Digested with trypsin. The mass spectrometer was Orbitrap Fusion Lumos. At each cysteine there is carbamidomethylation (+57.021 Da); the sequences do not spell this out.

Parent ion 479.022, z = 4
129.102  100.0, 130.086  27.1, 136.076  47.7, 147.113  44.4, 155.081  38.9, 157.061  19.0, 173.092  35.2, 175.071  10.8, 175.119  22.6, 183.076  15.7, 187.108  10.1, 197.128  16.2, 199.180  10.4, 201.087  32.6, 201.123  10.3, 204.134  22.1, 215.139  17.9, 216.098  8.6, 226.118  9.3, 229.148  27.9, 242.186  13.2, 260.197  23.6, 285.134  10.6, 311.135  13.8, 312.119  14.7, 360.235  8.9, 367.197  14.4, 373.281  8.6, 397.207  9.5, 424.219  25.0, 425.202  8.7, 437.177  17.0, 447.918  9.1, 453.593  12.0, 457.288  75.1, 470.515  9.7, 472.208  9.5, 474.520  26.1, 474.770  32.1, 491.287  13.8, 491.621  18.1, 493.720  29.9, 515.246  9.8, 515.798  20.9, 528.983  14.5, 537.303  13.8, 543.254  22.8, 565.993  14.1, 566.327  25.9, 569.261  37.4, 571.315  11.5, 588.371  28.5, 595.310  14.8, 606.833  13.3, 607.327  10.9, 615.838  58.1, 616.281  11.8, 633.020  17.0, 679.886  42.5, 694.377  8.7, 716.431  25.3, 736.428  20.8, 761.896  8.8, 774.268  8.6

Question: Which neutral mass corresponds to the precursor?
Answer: In daltons, 1912.059, from (m/z − 1.00728) × 4.

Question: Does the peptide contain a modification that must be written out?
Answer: No modification to report.

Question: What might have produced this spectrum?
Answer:
- QAEILKAEGEKQSQILK, 0.99

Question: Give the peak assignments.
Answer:
129.102 → y1-H2O
615.838 → y11^2+
147.113 → y1
679.886 → y12^2+
474.770 → p-NH3^4+
588.371 → y5
130.086 → y1-NH3
474.520 → p-H2O^4+
716.431 → y6
424.219 → b4-H2O
260.197 → y2
515.798 → y9^2+
736.428 → y13^2+
491.621 → y13^3+ 13C
183.076 → b2-NH3
312.119 → b3-NH3
528.983 → y14^3+
311.135 → b3-H2O
491.287 → y13^3+
537.303 → b5-H2O
606.833 → y11-H2O^2+
242.186 → y2-H2O
453.593 → y12^3+
571.315 → y10-H2O^2+
607.327 → y11-NH3^2+
761.896 → b14-H2O^2+
425.202 → b4-NH3
373.281 → y3

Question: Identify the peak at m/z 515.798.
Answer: The m/z 515.798 peak is y9^2+, meaning the last 9 residues (GEKQSQILK), charge 2+.